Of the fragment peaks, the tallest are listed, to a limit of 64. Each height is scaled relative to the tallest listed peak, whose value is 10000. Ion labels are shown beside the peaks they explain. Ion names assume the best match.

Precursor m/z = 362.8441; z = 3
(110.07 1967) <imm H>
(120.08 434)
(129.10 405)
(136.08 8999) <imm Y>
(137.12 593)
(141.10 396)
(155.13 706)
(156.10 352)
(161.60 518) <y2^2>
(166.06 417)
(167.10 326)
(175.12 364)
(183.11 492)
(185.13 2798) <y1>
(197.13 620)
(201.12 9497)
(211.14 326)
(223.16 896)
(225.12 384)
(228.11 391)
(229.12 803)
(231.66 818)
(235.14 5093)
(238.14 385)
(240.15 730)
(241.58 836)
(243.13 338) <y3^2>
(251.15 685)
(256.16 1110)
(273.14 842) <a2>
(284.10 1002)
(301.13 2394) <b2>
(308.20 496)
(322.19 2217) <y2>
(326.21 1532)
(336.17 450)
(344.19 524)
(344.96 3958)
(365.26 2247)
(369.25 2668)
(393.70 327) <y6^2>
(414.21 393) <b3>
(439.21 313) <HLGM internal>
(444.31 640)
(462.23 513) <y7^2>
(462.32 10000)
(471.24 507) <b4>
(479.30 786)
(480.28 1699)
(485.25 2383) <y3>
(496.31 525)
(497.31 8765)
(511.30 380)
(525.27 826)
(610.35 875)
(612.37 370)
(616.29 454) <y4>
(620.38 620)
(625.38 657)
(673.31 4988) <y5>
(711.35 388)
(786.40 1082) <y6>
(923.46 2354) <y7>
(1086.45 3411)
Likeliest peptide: YHLGMYHR(+10), probability 0.99
Error: +0.0 ppm | Species: Homo sapiens

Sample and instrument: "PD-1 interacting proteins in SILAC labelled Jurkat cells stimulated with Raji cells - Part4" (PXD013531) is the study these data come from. The sample material stems from Homo sapiens. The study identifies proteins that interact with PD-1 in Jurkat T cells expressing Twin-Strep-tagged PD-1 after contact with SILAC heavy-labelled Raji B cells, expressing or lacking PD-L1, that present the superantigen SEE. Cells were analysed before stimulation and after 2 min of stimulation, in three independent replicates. Sample conditions: strain: Jurkat T cells with heavy-labelled Raji B cells; material: PD-1-OST affinity-purified complexes from cell lysate; extract: Strep-Tactin affinity purification. The digestion used trypsin. The mass spectrometer used for acquisition was Orbitrap Fusion Lumos. Processing: isotope clusters collapsed and converted to charge 1; other peaks left as measured.